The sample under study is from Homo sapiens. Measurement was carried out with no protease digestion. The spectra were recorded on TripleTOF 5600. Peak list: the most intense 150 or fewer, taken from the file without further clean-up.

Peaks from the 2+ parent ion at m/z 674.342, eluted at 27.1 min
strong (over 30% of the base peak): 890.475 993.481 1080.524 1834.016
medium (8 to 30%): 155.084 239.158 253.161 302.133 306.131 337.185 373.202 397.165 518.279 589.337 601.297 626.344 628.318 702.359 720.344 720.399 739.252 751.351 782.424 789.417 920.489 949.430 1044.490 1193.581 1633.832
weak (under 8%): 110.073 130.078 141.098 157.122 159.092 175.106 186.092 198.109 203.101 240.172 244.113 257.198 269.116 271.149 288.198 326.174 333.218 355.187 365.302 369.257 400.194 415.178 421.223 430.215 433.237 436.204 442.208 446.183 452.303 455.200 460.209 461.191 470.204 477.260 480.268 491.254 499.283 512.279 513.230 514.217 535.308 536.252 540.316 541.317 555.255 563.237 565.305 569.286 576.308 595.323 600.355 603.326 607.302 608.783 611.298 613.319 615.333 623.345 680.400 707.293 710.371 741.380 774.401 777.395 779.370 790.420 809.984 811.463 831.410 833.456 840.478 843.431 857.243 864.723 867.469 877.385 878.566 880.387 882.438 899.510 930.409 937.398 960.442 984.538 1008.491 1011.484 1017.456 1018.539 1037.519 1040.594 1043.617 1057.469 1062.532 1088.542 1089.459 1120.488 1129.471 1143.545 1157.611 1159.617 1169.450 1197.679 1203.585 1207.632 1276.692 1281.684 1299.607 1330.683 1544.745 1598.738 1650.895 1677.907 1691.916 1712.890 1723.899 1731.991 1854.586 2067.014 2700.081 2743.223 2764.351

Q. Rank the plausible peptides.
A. GPISCGIMATERL
Certainty: 0.99
Not ruled out: none

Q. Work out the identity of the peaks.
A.
- y2, 288.20
- y5, 589.34
- y7, 833.46
- y8, 890.48
- y9, 993.48
- y10, 1080.52
- y11, 1193.58
- b2, 155.08
- b7, 628.32
- b12++, 608.78
- y6-H2O, 702.36
- b4-H2O, 337.19
- a3, 240.17
- internal-ATE, 302.13

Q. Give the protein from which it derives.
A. Cathepsin Z (CTSZ, Q9UBR2), residues 210 to 222.